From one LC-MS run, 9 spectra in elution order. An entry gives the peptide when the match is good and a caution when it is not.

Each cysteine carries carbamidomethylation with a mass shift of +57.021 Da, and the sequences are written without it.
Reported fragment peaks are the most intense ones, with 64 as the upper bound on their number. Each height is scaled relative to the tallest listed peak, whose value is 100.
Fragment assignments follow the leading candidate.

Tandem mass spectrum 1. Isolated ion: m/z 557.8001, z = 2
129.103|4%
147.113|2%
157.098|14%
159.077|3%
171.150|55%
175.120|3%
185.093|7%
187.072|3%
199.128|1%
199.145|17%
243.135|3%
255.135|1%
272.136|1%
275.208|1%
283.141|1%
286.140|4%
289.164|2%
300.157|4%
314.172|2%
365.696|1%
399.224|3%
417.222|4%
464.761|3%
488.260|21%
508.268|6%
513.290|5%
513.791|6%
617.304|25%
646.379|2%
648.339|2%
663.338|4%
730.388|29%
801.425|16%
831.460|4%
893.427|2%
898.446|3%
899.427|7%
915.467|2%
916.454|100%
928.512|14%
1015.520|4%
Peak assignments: 175.120 -> y1 +R | 289.164 -> y2 +N | 417.222 -> y3 +Q | 488.260 -> y4 +A | 617.304 -> y5 +E | 730.388 -> y6 +L | 365.696 -> y6^2 | 801.425 -> y7 +A | 916.454 -> y8 +N[Deamidated] | 1015.520 -> y9 +V | 508.268 -> y9^2 | 199.145 -> b2 +VV | 314.172 -> b3 +N[Deamidated] | 272.136 -> y2-NH3 | 898.446 -> y8-H2O | 899.427 -> y8-NH3 | 171.150 -> a2 | 159.077 -> int(N[Deamidated]A-CO) | 187.072 -> int(N[Deamidated]A) | 243.135 -> int(LE) | 286.140 -> int(VN[Deamidated]A) | 300.157 -> int(N[Deamidated]AL) | 399.224 -> int(VN[Deamidated]AL)
First choice: VVN[Deamidated]ALEAQNR (99%)
Chemical formula: C46H79N15O17 | Observed mass: 1113.586 Da

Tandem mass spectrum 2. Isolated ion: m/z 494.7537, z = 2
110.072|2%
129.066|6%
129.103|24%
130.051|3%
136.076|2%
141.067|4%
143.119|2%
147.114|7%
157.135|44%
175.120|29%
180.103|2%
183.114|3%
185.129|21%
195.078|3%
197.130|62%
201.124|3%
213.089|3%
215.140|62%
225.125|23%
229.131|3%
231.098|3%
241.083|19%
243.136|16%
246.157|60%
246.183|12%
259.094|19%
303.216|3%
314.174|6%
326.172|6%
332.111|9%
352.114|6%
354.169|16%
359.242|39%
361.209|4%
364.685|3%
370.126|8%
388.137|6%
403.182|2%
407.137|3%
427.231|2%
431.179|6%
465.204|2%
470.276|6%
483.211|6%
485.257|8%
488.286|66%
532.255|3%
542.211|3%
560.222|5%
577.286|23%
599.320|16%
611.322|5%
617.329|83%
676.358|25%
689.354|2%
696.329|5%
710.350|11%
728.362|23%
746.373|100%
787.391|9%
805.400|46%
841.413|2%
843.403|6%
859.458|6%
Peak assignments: 175.120 -> y1 +R | 246.157 -> y2 +A | 359.242 -> y3 +I | 488.286 -> y4 +E | 617.329 -> y5 +E | 746.373 -> y6 +E | 859.458 -> y7 +L | 243.136 -> b2 +Q[Deamidated]L | 229.131 -> y2-NH3 | 470.276 -> y4-H2O | 599.320 -> y5-H2O | 728.362 -> y6-H2O | 364.685 -> y6-H2O^2 | 225.125 -> b2-H2O | 354.169 -> b3-H2O | 483.211 -> b4-H2O | 215.140 -> a2 | 157.135 -> int(IA-CO) | 185.129 -> int(IA) | 231.098 -> int(EE-CO) | 241.083 -> int(EE-H2O) | 259.094 -> int(EE) | 314.174 -> int(EIA) | 370.126 -> int(EEE-H2O) | 388.137 -> int(EEE)
First choice: Q[Deamidated]LEEEIAR (99%)
Chemical formula: C41H69N11O17 | Observed mass: 987.493 Da

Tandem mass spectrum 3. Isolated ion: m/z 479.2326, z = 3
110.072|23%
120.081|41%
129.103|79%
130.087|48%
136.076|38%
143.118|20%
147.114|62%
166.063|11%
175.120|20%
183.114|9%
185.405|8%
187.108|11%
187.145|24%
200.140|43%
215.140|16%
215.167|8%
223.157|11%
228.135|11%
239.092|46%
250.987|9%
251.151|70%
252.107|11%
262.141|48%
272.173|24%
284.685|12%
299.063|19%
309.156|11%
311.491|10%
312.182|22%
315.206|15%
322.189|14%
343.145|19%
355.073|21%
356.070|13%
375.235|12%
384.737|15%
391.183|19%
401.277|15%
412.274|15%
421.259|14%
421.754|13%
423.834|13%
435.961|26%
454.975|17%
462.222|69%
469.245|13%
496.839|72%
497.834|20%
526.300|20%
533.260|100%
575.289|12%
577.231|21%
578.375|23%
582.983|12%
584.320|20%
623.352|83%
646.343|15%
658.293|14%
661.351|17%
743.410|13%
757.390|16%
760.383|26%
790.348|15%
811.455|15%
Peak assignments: 147.114 -> y1 +K | 262.141 -> y2 +D | 391.183 -> y3 +E | 462.222 -> y4 +A | 533.260 -> y5 +A | 646.343 -> y6 +L | 760.383 -> y7 +N | 228.135 -> b2 +NI | 577.231 -> b5 +M[Oxidation]DS | 790.348 -> b7 +VN | 129.103 -> y1-H2O | 130.087 -> y1-NH3 | 658.293 -> b6-H2O | 200.140 -> a2
First choice: NIM[Oxidation]DSVNLAAEDK (99%)
Chemical formula: C58H98N16O24S | Observed mass: 1434.676 Da

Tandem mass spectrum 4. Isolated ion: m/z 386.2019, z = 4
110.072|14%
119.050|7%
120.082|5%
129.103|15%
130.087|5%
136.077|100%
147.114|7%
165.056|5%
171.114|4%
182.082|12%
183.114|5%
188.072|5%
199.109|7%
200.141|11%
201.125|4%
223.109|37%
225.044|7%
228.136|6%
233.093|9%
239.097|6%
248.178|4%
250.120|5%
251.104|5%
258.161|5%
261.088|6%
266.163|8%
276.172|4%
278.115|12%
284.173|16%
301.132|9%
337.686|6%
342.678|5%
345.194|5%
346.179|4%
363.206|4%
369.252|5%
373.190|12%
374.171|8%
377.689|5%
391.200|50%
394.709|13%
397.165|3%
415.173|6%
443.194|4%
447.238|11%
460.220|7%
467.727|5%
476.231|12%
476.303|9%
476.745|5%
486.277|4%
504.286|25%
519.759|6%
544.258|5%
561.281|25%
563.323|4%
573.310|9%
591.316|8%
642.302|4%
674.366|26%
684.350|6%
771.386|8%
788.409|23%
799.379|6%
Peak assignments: 147.114 -> y1 +K | 284.173 -> y2 +H | 447.238 -> y3 +Y | 561.281 -> y4 +N | 674.366 -> y5 +L | 337.686 -> y5^2 | 788.409 -> y6 +N | 394.709 -> y6^2 | 519.759 -> y8^2 +SY | 276.172 -> b2 +KF | 391.200 -> b3 +D | 504.286 -> b4 +L | 591.316 -> b5 +S | 129.103 -> y1-H2O | 130.087 -> y1-NH3 | 266.163 -> y2-H2O | 544.258 -> y4-NH3 | 771.386 -> y6-NH3 | 467.727 -> y7-NH3^2 | 258.161 -> b2-H2O | 373.190 -> b3-H2O | 374.171 -> b3-NH3 | 486.277 -> b4-H2O | 573.310 -> b5-H2O | 248.178 -> a2 | 363.206 -> a3 | 563.323 -> a5 | 183.114 -> int(LS-H2O) | 200.141 -> int(NL-CO) | 201.125 -> int(LS) | 223.109 -> int(SY-CO) | 228.136 -> int(NL) | 233.093 -> int(SY-H2O) | 250.120 -> int(YN-CO) | 251.104 -> int(SY) | 278.115 -> int(YN) | 301.132 -> int(YH) | 415.173 -> int(NYH) | 110.072 -> imm H | 120.082 -> imm F | 136.077 -> imm Y
First choice: KFDLSYNLNYHK (99%)
Chemical formula: C72H104N18O20 | Observed mass: 1540.778 Da

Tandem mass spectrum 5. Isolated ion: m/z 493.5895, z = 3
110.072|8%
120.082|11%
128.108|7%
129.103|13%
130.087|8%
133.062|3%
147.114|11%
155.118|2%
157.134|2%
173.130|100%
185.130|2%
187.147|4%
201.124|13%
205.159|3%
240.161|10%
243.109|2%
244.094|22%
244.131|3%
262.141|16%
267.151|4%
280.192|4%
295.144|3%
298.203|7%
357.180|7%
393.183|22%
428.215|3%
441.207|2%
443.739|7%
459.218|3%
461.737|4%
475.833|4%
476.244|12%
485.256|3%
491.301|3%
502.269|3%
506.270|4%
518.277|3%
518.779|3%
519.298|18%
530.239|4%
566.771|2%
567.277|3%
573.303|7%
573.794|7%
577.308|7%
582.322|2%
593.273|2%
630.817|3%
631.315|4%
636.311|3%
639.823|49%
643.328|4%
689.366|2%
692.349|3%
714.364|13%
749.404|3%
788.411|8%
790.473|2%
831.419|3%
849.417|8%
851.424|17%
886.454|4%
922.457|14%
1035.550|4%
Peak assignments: 147.114 -> y1 +K | 262.141 -> y2 +D | 393.183 -> y3 +M | 530.239 -> y4 +H | 643.328 -> y5 +L | 714.364 -> y6 +A | 851.424 -> y7 +H | 922.457 -> y8 +A | 461.737 -> y8^2 | 1035.550 -> y9 +L | 518.277 -> y9^2 | 639.823 -> y11^2 +N[Deamidated]Q | 201.124 -> b2 +TV | 129.103 -> y1-H2O | 130.087 -> y1-NH3 | 244.131 -> y2-H2O | 573.303 -> y10-H2O^2 | 573.794 -> y10-NH3^2 | 630.817 -> y11-H2O^2 | 173.130 -> a2 | 157.134 -> int(LA-CO) | 185.130 -> int(LA) | 244.094 -> int(N[Deamidated]Q) | 357.180 -> int(N[Deamidated]QL) | 428.215 -> int(N[Deamidated]QLA) | 110.072 -> imm H | 518.779 -> y9^2 iso1 | 631.315 -> y11-H2O^2 iso1
First choice: TVN[Deamidated]QLAHALHMDK (60%); else TVNQ[Deamidated]LAHALHMDK (40%)
Observed mass: 1477.747 Da

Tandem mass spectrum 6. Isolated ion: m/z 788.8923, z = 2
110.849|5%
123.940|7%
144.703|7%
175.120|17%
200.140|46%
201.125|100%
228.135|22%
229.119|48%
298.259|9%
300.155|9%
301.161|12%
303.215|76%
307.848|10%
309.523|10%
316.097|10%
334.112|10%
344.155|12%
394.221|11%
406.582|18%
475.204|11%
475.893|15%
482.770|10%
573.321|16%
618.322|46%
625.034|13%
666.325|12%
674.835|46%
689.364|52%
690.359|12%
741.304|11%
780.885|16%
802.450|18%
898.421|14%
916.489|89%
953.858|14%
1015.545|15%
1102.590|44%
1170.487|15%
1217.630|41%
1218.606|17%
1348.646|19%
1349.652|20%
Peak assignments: 175.120 -> y1 +R | 303.215 -> y2 +K | 618.322 -> y5 +AED | 689.364 -> y6 +A | 802.450 -> y7 +L | 916.489 -> y8 +N | 1015.545 -> y9 +V | 1102.590 -> y10 +S | 1217.630 -> y11 +D | 1348.646 -> y12 +M | 674.835 -> y12^2 | 229.119 -> b2 +N[Deamidated]I | 666.325 -> y12-NH3^2 | 201.125 -> a2 | 200.140 -> int(NL-CO) | 228.135 -> int(NL) | 1349.652 -> y12 iso1
First choice: N[Deamidated]IMDSVNLAAEDKR (98%)
Chemical formula: C64H109N19O25S | Observed mass: 1575.770 Da

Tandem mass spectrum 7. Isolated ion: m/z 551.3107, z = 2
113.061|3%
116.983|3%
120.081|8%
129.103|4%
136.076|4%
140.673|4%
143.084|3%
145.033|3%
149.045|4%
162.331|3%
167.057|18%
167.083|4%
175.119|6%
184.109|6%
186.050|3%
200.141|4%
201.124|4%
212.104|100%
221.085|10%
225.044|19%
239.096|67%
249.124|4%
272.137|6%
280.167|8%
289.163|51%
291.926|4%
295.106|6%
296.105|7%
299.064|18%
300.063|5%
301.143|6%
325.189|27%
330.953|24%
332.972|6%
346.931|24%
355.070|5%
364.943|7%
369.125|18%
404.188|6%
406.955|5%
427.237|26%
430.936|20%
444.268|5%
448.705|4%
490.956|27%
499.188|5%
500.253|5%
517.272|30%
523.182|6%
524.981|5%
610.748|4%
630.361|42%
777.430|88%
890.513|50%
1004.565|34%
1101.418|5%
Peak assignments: 175.119 -> y1 +R | 289.163 -> y2 +N | 404.188 -> y3 +N[Deamidated] | 517.272 -> y4 +L | 630.361 -> y5 +I | 777.430 -> y6 +F | 890.513 -> y7 +I | 1004.565 -> y8 +N | 212.104 -> b2 +PN | 325.189 -> b3 +I | 272.137 -> y2-NH3 | 500.253 -> y4-NH3 | 184.109 -> a2 | 120.081 -> imm F
First choice: PNIFILN[Deamidated]NR (99%)
Chemical formula: C50H80N14O14 | Observed mass: 1100.607 Da

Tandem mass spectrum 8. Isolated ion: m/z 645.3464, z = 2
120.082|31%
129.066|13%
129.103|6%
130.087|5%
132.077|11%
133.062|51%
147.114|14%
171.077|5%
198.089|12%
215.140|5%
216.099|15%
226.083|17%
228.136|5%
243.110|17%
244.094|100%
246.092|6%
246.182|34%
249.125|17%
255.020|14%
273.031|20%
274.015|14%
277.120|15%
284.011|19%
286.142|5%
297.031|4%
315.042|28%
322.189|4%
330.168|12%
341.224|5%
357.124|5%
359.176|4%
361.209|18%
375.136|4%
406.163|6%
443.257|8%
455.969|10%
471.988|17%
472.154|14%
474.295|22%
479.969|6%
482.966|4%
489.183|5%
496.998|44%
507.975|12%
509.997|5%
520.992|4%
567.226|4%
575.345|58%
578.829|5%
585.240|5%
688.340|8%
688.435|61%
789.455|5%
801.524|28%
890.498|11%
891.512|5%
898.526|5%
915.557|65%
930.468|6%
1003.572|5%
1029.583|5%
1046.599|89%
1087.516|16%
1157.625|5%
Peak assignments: 147.114 -> y1 +K | 246.182 -> y2 +V | 361.209 -> y3 +D | 474.295 -> y4 +L | 575.345 -> y5 +T | 688.435 -> y6 +L | 915.557 -> y8 +NL | 1046.599 -> y9 +M | 244.094 -> b2 +N[Deamidated]Q | 375.136 -> b3 +M | 489.183 -> b4 +N | 129.103 -> y1-H2O | 130.087 -> y1-NH3 | 898.526 -> y8-NH3 | 1029.583 -> y9-NH3 | 1157.625 -> y10-NH3 | 578.829 -> y10-H2O^2 | 226.083 -> b2-H2O | 357.124 -> b3-H2O | 472.154 -> b4-NH3 | 585.240 -> b5-NH3 | 216.099 -> a2 | 215.140 -> int(LT) | 228.136 -> int(NL) | 246.092 -> int(MN) | 330.168 -> int(TLD) | 341.224 -> int(NLL) | 359.176 -> int(MNL)
First choice: N[Deamidated]QMNLLTLDVK (60%); else NQ[Deamidated]MNLLTLDVK (40%)
Observed mass: 1288.678 Da

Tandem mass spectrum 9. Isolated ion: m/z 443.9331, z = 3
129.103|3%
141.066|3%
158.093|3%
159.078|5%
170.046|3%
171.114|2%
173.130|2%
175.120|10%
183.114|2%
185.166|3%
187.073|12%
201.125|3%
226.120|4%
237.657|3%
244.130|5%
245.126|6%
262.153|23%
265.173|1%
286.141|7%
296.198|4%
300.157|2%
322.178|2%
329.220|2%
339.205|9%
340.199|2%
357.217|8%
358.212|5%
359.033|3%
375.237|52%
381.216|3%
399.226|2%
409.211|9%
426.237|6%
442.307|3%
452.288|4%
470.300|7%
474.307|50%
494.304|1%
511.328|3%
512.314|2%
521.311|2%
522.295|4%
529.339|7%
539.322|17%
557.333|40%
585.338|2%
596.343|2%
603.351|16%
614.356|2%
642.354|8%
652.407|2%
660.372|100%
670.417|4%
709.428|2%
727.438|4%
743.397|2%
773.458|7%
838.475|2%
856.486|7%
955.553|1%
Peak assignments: 175.120 -> y1 +R | 262.153 -> y2 +S | 375.237 -> y3 +L | 474.307 -> y4 +V | 237.657 -> y4^2 | 603.351 -> y5 +E | 660.372 -> y6 +G | 773.458 -> y7 +I | 244.130 -> b2 +DK | 357.217 -> b3 +L | 557.333 -> b5 +SI | 670.417 -> b6 +I | 727.438 -> b7 +G | 856.486 -> b8 +E | 955.553 -> b9 +V | 158.093 -> y1-NH3 | 245.126 -> y2-NH3 | 358.212 -> y3-NH3 | 585.338 -> y5-H2O | 322.178 -> y6-NH3^2 | 226.120 -> b2-H2O | 339.205 -> b3-H2O | 426.237 -> b4-H2O | 539.322 -> b5-H2O | 652.407 -> b6-H2O | 709.428 -> b7-H2O | 838.475 -> b8-H2O | 329.220 -> a3 | 529.339 -> a5 | 159.078 -> int(GE-CO) | 171.114 -> int(IG) | 173.130 -> int(LS-CO) | 183.114 -> int(LS-H2O) | 187.073 -> int(GE) | 201.125 -> int(LS) | 286.141 -> int(GEV) | 300.157 -> int(IGE) | 399.226 -> int(IGEV) | 442.307 -> int(KLSI)
First choice: DKLSIIGEVLSR (99%)
Chemical formula: C58H104N16O19 | Observed mass: 1328.777 Da

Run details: The sample comes from Homo sapiens. Enzymatic digestion was performed using trypsin. Fragmented using HCD.